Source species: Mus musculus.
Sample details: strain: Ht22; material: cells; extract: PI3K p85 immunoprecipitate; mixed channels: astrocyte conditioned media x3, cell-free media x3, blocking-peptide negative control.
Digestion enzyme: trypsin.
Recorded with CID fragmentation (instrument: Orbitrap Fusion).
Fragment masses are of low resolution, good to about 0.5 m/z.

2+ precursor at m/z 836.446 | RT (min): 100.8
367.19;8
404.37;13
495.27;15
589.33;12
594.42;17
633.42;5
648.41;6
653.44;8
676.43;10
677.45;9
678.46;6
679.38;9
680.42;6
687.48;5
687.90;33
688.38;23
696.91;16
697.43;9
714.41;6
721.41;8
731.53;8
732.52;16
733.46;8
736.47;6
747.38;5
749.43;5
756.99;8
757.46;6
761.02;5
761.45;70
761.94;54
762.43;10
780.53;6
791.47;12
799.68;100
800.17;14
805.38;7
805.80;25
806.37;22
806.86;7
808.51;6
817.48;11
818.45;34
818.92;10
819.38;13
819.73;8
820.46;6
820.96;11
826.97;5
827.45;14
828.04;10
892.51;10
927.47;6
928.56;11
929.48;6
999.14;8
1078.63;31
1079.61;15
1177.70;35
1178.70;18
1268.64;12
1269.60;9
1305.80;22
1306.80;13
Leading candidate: (itraq8)-VTQGTTSVVQSFN (confident)
Mods: an iTRAQ 8-plex tag on the N-terminus
Calculated monoisotopic mass: 1670.8782 Da
Cleavages seen: 7 of 12
Specificity: one end was not made by the enzyme
Order taken from the database: T2-Q3, G4-T5, S7-V8, S11-N13
Fragment assignments: [(1177.70, "b9"), (1078.63, "b8"), (1305.80, "b10"), (1178.70, "b9 M+1"), (594.42, "y5"), (495.27, "y4"), (1079.61, "b8 M+1"), (827.45, "precursor-H2O 2+"), (1306.80, "b10 M+1"), (404.37, "b1"), (791.47, "b5"), (1268.64, "y12"), (892.51, "b6"), (1269.60, "y12 M+1"), (367.19, "y3"), (780.53, "y7"), (633.42, "b3")]